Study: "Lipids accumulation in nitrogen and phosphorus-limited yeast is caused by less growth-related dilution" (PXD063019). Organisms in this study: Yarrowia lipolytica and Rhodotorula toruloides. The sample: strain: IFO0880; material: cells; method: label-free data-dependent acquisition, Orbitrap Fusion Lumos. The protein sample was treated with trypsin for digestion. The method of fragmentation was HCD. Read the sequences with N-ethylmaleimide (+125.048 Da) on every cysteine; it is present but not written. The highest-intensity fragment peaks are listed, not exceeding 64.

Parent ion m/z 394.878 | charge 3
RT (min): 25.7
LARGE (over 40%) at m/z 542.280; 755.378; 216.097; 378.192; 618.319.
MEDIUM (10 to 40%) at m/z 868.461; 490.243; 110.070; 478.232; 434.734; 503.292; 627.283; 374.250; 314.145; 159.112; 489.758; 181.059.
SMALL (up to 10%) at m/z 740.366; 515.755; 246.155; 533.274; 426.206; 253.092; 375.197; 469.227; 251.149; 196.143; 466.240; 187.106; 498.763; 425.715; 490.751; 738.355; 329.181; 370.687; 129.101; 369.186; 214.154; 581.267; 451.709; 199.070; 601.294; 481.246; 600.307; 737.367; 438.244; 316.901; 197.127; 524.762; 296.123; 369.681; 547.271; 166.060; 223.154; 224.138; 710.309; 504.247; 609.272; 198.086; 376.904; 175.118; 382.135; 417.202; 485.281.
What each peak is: H immonium 110.07, y1-H2O 129.10, a2 159.11, b2 187.11, internal SQ-H2O 198.09, internal SQ 216.10, internal IH-CO 223.15, internal IH 251.15, internal HD 253.09, internal SQI 329.18, y6-H2O 2+ 369.19, y6-NH3 2+ 369.68, y3 374.25, y6 2+ 378.19, internal HDE 382.14, y7 2+ 434.73, internal SQIH 466.24, y4-H2O 485.28, y8-H2O 2+ 489.76, y8 2+ 498.76, y4 503.29, y9-H2O 2+ 533.27, y9 2+ 542.28, y5-H2O 600.31, y5-NH3 601.29, y5 618.32, y6-H2O 737.37, y6-NH3 738.36, y6 755.38, y7 868.46
Leading candidate: VSQIHDEARK 99%
Chemical formula: C49H83N17O17
Matched intensity: 71%
Bond coverage: 7 of 9
Precursor neutral mass: 1181.612 Da
Stretches of unproven order: A8-K10